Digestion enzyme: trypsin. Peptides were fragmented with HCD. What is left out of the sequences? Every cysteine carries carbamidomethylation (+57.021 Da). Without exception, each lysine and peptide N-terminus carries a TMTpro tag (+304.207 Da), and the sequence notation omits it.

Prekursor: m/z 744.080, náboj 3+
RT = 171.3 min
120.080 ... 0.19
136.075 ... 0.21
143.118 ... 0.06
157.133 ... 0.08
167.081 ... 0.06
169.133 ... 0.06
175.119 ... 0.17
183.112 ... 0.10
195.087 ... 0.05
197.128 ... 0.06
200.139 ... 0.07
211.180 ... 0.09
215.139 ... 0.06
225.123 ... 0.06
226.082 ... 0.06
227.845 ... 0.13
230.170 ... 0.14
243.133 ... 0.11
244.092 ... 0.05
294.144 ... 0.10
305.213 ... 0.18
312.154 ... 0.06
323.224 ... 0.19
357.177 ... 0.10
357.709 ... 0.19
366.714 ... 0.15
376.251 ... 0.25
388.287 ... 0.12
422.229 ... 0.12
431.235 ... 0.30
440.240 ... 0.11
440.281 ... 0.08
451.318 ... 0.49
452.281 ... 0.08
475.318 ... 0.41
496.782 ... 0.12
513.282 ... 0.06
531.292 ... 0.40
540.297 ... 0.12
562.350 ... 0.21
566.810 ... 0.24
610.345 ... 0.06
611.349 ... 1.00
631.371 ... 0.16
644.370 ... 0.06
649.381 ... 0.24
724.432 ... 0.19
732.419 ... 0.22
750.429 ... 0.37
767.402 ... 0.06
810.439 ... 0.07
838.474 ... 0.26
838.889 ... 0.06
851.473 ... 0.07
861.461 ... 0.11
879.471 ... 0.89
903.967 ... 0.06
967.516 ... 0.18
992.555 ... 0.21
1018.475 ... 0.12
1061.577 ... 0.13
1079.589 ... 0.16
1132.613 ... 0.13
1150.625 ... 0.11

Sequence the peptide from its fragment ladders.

From precursor m/z 744.080 and charge 3+, the neutral mass comes to 2229.218 Da.

y series | from C-terminus | start H2O + H+ (19.018):
y1 451.318: +432.300 = K(+304.21)
y2 611.349: +160.031 = C(+57.02)
y3 724.432: +113.083 = L/I
y4 838.474: +114.042 = N
y5 967.516: +129.042 = E
Subtracting the last y ion from MH+: 1262.71 = a stretch that the mass alone does not identify

b ladder (N-terminus first), start = proton (1.007):
b1 376.251: +375.244 = A with the terminal +304.21
b2 475.318: +99.067 = V
b3 562.350: +87.032 = S
b4 649.381: +87.031 = S
b5 750.429: +101.048 = T
b6 879.471: +129.042 = E
b7 992.555: +113.084 = L/I
b8 1079.589: +87.034 = S
b9 1150.625: +71.036 = A

b 1150.625 plus y 967.516 differs from the neutral mass plus two protons by 113.09 = L/I

Match = AVSSTELSALENICK, mass (calc.) = 2229.217 Da. Note that the steps do not separate L from I.

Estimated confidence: 99%
Interpreted peaks: y2 611.349, b6 879.471, y1 451.318, b2 475.318, b5 750.429, y4 838.474, b1 376.251, b4 649.381, b5-H2O 732.419, b3 562.350, b7 992.555, y3 724.432, intact tag 305.213, y5 967.516, b4-H2O 631.371, b8 1079.589, b8-H2O 1061.577, b9-H2O 1132.613, EL internal 243.133, b9 1150.625, b6-H2O 861.461, LEN internal 357.177, a6 851.473, EL-CO internal 215.139, EL-H2O internal 225.123, EN-H2O internal 226.082, EN internal 244.092